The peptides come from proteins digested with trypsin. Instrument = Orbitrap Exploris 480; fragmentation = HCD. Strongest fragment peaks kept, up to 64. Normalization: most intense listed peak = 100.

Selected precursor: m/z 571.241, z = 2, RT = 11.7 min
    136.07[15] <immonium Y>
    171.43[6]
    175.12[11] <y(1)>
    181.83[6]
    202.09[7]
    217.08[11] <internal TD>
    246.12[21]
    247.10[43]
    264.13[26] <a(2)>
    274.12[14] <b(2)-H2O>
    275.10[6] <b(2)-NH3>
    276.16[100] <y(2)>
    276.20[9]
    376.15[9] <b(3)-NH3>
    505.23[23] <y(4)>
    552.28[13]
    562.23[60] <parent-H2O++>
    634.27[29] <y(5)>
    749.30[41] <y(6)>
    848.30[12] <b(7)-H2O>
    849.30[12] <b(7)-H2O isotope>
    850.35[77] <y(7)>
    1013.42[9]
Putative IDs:
- QYTDENDTR	99%
Mods: none; Elemental formula: C45H68N14O21; Calculated mass: 1140.4683 Da; Share of listed intensity explained: 80%; Cleavages seen: 6 of 8; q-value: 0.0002; Neutral mass: 1140.467 Da; Residues the ladder does not order: Q1-Y2, N6-D7